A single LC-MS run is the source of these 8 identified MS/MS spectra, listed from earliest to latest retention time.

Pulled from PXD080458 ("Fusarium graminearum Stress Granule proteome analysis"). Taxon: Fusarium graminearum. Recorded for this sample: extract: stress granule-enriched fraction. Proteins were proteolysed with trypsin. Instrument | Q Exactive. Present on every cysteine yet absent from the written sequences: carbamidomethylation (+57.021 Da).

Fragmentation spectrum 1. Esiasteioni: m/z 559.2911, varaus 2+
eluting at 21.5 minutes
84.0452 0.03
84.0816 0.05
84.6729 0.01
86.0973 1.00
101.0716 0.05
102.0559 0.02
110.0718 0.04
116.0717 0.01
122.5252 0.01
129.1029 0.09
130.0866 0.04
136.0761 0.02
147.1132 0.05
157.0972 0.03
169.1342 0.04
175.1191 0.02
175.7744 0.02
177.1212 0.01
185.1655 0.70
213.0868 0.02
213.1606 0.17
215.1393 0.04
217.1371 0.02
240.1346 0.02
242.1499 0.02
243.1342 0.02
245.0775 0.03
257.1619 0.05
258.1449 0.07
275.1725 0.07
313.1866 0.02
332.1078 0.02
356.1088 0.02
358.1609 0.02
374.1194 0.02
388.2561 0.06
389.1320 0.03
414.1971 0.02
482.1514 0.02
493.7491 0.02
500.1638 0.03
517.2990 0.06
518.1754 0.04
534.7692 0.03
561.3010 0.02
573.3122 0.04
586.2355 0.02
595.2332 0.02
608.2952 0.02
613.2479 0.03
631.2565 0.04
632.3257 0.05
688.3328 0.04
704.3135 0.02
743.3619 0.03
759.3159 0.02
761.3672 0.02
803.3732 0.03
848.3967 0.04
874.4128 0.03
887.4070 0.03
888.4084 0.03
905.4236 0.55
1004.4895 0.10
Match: IVGSEDELQK (prob. 99%)
Mods: none | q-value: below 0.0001
Fragment annotation: 147.1132 -> y1; 275.1725 -> y2; 388.2561 -> y3; 517.2990 -> y4; 632.3257 -> y5; 761.3672 -> y6; 848.3967 -> y7; 905.4236 -> y8; 1004.4895 -> y9; 213.1606 -> b2; 129.1029 -> y1-H2O; 130.0866 -> y1-NH3; 257.1619 -> y2-H2O; 258.1449 -> y2-NH3; 743.3619 -> y6-H2O; 887.4070 -> y8-H2O; 493.7491 -> y9-H2O++; 185.1655 -> a2; 157.0972 -> int. VG; 215.1393 -> int. EL-CO; 242.1499 -> int. LQ; 243.1342 -> int. EL; 245.0775 -> int. ED; 332.1078 -> int. SED; 356.1088 -> int. EDE-H2O; 358.1609 -> int. DEL; 374.1194 -> int. EDE; 389.1320 -> int. GSED; 84.0452 -> immonium E-H2O; 84.0816 -> immonium K-NH3; 86.0973 -> immonium L/I; 101.0716 -> immonium Q; 102.0559 -> immonium E; 888.4084 -> y8-H2O isotope

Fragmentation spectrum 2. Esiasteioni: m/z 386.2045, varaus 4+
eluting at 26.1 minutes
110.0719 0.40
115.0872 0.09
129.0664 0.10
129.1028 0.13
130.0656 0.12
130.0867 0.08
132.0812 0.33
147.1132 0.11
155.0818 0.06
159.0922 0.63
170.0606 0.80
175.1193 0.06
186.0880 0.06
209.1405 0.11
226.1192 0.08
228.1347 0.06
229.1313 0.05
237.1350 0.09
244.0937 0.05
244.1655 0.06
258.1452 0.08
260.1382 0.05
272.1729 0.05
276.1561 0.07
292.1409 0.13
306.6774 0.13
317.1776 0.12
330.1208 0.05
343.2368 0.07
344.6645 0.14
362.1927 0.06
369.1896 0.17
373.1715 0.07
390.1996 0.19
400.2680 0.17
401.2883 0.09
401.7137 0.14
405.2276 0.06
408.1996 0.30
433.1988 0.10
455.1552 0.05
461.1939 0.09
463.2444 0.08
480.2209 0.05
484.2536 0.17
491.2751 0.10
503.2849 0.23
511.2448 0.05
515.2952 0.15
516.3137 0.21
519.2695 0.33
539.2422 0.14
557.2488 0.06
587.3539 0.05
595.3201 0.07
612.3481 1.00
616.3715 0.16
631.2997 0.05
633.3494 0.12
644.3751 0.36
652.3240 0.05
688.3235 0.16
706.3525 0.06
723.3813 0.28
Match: WPGHLGGPQPDRPK (prob. 90%)
Mods: none | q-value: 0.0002
Fragment annotation: 147.1132 -> y1; 244.1655 -> y2; 400.2680 -> y3; 515.2952 -> y4; 612.3481 -> y5; 306.6774 -> y5++; 129.1028 -> y1-H2O; 130.0867 -> y1-NH3; 595.3201 -> y5-NH3; 723.3813 -> y6-NH3; 362.1927 -> y6-NH3++; 228.1347 -> int. LGG; 292.1409 -> int. PGH; 369.1896 -> int. PDR; 405.2276 -> int. PGHL; 519.2695 -> int. PGHLGG; 110.0719 -> immonium H; 159.0922 -> immonium W

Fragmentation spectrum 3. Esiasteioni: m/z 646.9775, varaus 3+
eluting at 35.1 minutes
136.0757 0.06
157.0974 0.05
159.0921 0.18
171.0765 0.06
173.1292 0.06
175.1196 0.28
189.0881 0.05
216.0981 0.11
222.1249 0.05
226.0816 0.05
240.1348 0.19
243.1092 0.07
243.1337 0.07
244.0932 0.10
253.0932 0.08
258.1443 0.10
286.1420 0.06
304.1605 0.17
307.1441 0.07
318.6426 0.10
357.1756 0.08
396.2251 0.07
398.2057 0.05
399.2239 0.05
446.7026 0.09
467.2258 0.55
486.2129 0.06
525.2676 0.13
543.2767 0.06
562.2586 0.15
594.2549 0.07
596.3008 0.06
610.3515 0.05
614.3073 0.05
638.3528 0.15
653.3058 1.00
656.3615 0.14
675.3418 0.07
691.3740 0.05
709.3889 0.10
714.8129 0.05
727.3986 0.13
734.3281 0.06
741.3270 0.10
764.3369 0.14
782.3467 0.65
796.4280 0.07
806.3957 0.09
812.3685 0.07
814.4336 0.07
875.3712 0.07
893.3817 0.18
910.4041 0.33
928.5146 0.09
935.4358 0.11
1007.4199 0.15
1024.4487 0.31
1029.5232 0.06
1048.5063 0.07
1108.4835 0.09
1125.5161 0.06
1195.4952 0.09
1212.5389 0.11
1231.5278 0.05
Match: EKGVELASTNQEWYER (prob. 99%)
Mods: none | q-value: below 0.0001
Fragment annotation: 175.1196 -> y1; 304.1605 -> y2; 467.2258 -> y3; 653.3058 -> y4; 782.3467 -> y5; 910.4041 -> y6; 1024.4487 -> y7; 1212.5389 -> y9; 258.1443 -> b2; 543.2767 -> b5; 656.3615 -> b6; 727.3986 -> b7; 814.4336 -> b8; 1029.5232 -> b10; 318.6426 -> y4-NH3++; 764.3369 -> y5-H2O; 893.3817 -> y6-NH3; 446.7026 -> y6-H2O++; 1007.4199 -> y7-NH3; 1195.4952 -> y9-NH3; 240.1348 -> b2-H2O; 396.2251 -> b4-H2O; 525.2676 -> b5-H2O; 638.3528 -> b6-H2O; 709.3889 -> b7-H2O; 796.4280 -> b8-H2O; 157.0974 -> int. GV; 171.0765 -> int. ST-H2O; 189.0881 -> int. ST; 216.0981 -> int. TN; 243.1092 -> int. NQ; 243.1337 -> int. EL; 286.1420 -> int. GVE; 399.2239 -> int. GVEL; 136.0757 -> immonium Y; 159.0921 -> immonium W

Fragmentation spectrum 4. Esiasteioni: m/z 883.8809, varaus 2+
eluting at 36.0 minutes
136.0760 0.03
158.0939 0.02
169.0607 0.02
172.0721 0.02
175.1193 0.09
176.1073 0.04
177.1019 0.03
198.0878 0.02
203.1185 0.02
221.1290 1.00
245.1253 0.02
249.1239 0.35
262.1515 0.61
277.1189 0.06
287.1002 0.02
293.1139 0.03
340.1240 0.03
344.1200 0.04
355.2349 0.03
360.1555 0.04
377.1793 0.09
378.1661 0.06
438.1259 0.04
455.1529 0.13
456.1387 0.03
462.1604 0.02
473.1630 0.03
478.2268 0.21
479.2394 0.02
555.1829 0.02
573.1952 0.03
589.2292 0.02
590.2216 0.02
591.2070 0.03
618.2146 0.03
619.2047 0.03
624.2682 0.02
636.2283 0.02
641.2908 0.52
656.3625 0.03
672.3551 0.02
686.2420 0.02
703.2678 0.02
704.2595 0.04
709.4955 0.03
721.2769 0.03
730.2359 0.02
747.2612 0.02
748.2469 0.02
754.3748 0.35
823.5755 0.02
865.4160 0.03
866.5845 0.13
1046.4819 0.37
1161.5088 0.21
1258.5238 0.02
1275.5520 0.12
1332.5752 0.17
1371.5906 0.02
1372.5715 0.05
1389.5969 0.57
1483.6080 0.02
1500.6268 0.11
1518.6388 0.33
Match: TFEGGNDYEIYTDSR (prob. 99%)
Mods: none | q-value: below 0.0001
Fragment annotation: 175.1193 -> y1; 262.1515 -> y2; 377.1793 -> y3; 478.2268 -> y4; 641.2908 -> y5; 754.3748 -> y6; 1046.4819 -> y8; 1161.5088 -> y9; 1275.5520 -> y10; 1332.5752 -> y11; 1389.5969 -> y12; 1518.6388 -> y13; 249.1239 -> b2; 378.1661 -> b3; 721.2769 -> b7; 158.0939 -> y1-NH3; 245.1253 -> y2-NH3; 624.2682 -> y5-NH3; 1258.5238 -> y10-NH3; 1371.5906 -> y12-H2O; 1500.6268 -> y13-H2O; 360.1555 -> b3-H2O; 589.2292 -> b6-NH3; 703.2678 -> b7-H2O; 704.2595 -> b7-NH3; 1372.5715 -> b12-H2O; 221.1290 -> a2; 172.0721 -> int. GN; 277.1189 -> int. FE; 287.1002 -> int. GND; 293.1139 -> int. YE; 344.1200 -> int. GGND; 136.0760 -> immonium Y

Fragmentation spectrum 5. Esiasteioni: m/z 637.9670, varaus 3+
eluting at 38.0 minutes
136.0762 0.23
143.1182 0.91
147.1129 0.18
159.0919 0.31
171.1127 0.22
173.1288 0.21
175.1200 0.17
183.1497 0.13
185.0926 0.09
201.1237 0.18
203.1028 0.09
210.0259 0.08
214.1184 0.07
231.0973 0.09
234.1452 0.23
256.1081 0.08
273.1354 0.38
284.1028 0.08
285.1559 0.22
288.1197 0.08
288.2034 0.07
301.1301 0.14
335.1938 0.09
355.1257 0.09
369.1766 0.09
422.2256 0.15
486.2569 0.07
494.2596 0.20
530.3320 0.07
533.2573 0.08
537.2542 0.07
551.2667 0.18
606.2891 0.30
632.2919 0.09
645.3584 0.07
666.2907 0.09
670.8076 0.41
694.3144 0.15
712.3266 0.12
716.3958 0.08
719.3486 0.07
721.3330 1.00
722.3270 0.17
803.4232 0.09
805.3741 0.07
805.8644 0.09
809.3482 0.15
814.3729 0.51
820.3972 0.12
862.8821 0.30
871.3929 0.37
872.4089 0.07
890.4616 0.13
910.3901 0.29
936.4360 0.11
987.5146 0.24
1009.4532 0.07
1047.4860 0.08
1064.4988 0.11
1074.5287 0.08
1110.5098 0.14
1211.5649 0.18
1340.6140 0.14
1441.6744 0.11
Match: GLNWTEFQNRDESTSK (prob. 99%)
Mods: none | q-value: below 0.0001
Fragment annotation: 147.1129 -> y1; 234.1452 -> y2; 335.1938 -> y3; 422.2256 -> y4; 551.2667 -> y5; 666.2907 -> y6; 936.4360 -> y8; 1064.4988 -> y9; 1211.5649 -> y10; 606.2891 -> y10++; 1340.6140 -> y11; 670.8076 -> y11++; 721.3330 -> y12++; 814.3729 -> y13++; 871.3929 -> y14++; 171.1127 -> b2; 285.1559 -> b3; 203.1028 -> y4-NH3++; 533.2573 -> y5-H2O; 805.3741 -> y7-NH3; 712.3266 -> y12-H2O++; 805.8644 -> y13-NH3++; 862.8821 -> y14-NH3++; 143.1182 -> a2; 632.2919 -> precursor-NH3+++; 231.0973 -> int. TE; 273.1354 -> int. NW-CO; 301.1301 -> int. NW

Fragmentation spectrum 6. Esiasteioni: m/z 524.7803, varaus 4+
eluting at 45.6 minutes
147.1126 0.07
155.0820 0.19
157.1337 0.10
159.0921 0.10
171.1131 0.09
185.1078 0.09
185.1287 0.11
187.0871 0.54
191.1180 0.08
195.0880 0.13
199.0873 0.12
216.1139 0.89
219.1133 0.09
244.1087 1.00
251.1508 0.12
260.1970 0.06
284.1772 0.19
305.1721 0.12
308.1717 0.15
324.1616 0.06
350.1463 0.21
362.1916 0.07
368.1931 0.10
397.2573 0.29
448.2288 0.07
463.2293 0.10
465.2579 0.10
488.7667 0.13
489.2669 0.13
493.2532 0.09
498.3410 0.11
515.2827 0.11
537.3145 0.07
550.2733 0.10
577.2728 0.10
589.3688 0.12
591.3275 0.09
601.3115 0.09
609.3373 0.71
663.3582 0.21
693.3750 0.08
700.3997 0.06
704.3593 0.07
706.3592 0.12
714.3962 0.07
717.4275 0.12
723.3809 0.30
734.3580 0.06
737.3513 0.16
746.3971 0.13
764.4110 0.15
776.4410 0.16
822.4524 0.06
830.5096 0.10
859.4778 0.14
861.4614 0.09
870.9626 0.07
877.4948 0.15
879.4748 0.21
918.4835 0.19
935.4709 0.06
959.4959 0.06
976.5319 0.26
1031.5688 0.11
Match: GWIANLGHGITPGVNPDHLK (prob. 90%)
Mods: none | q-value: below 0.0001
Fragment annotation: 147.1126 -> y1; 260.1970 -> y2; 397.2573 -> y3; 609.3373 -> y5; 305.1721 -> y5++; 723.3809 -> y6; 362.1916 -> y6++; 822.4524 -> y7; 879.4748 -> y8; 976.5319 -> y9; 488.7667 -> y9++; 244.1087 -> b2; 591.3275 -> y5-H2O; 706.3592 -> y6-NH3; 861.4614 -> y8-H2O; 959.4959 -> y9-NH3; 918.4835 -> y18-NH3++; 216.1139 -> a2; 155.0820 -> int. PG; 157.1337 -> int. IA-CO; 171.1131 -> int. LG; 185.1287 -> int. IA; 195.0880 -> int. GH; 251.1508 -> int. HL; 308.1717 -> int. LGH; 350.1463 -> int. PDH; 368.1931 -> int. PGVN; 463.2293 -> int. PDHL; 159.0921 -> immonium W; 489.2669 -> y9++ isotope

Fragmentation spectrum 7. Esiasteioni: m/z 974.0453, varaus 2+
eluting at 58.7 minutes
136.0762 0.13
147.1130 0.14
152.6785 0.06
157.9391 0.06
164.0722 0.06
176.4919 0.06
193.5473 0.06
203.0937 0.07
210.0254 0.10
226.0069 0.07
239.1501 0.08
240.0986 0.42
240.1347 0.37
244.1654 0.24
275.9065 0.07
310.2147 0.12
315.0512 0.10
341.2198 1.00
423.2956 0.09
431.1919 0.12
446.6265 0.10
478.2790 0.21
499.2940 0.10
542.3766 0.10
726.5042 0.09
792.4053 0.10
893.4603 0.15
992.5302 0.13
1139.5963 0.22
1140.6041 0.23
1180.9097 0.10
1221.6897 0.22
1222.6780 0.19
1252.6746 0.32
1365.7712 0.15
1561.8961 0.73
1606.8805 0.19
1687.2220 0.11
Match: (ac)-SQKPVLLFVTGAWHPPK (prob. 99%)
Mods: acetylation on the N-terminus | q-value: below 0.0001
Fragment annotation: 147.1130 -> y1; 244.1654 -> y2; 341.2198 -> y3; 478.2790 -> y4; 792.4053 -> y7; 893.4603 -> y8; 992.5302 -> y9; 1139.5963 -> y10; 1252.6746 -> y11; 1365.7712 -> y12; 1561.8961 -> y14; 1606.8805 -> b14; 240.0986 -> b2-H2O; 310.2147 -> int. PVL; 423.2956 -> int. PVLL; 1140.6041 -> y10 isotope

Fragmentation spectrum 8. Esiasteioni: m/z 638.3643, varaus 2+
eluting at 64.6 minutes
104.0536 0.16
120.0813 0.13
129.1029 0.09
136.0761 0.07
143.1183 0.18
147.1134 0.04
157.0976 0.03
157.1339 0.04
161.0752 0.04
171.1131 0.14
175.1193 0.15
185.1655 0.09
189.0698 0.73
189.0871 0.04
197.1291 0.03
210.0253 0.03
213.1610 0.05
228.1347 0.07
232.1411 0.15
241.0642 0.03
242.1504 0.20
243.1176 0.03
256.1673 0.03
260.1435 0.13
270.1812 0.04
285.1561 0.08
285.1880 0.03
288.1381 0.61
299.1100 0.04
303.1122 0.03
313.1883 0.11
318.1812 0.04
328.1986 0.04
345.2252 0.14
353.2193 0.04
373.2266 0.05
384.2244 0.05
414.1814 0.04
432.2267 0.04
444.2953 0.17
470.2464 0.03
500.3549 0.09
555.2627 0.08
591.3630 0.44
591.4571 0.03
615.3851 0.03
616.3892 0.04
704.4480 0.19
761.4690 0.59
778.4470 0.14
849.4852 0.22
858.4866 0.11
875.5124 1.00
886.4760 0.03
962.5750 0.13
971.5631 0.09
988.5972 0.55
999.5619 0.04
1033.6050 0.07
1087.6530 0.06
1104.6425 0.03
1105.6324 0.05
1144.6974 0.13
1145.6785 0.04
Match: MGVLNGLFVLGR (prob. 99%)
Mods: none | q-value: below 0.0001
Fragment annotation: 175.1193 -> y1; 232.1411 -> y2; 345.2252 -> y3; 444.2953 -> y4; 591.3630 -> y5; 704.4480 -> y6; 761.4690 -> y7; 875.5124 -> y8; 988.5972 -> y9; 1144.6974 -> y11; 189.0698 -> b2; 288.1381 -> b3; 328.1986 -> y3-NH3; 858.4866 -> y8-NH3; 971.5631 -> y9-NH3; 555.2627 -> b6-NH3; 161.0752 -> a2; 260.1435 -> a3; 129.1029 -> int. GV-CO; 143.1183 -> int. GL-CO; 157.0976 -> int. GV; 171.1131 -> int. GL; 185.1655 -> int. VL-CO; 213.1610 -> int. VL; 228.1347 -> int. LN; 270.1812 -> int. GVL; 285.1561 -> int. LNG; 318.1812 -> int. GLF; 384.2244 -> int. GVLN; 432.2267 -> int. NGLF; 104.0536 -> immonium M; 120.0813 -> immonium F